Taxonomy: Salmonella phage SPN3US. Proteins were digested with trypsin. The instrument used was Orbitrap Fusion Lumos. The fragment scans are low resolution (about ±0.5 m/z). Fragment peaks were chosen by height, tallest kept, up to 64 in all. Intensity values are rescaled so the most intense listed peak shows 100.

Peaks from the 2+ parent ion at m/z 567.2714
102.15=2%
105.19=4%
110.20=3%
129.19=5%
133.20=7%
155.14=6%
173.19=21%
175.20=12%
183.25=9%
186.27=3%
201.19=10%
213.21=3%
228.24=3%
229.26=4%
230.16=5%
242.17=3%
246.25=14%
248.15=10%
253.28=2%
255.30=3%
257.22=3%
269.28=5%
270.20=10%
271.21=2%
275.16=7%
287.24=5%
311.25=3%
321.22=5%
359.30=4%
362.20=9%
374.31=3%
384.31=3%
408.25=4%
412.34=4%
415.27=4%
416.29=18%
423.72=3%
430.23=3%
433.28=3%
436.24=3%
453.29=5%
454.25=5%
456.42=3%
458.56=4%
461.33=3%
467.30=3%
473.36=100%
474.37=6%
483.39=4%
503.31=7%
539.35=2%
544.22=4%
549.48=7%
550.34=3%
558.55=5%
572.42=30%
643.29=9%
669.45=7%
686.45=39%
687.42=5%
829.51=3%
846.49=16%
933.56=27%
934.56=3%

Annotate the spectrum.
102.15 (a1); 173.19 (a2); 175.20 (y1); 183.25 (b2-H2O); 201.19 (b2); 228.24 (y2-H2O); 229.26 (y2-NH3); 246.25 (y2); 270.20 (b3-H2O); 359.30 (y3); 416.29 (y4); 430.23 (b4-H2O); 456.42 (y5-NH3); 467.30 (y9^2); 473.36 (y5); 474.37 (y5 iso1); 544.22 (b5-H2O); 572.42 (y6); 643.29 (b6-H2O); 669.45 (y7-NH3); 686.45 (y7); 687.42 (y7 iso1); 829.51 (y8-NH3); 846.49 (y8); 933.56 (y9); 934.56 (y9 iso1)

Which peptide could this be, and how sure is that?
EASC[+57.0215]NVGGIAR
P(correct): 0.99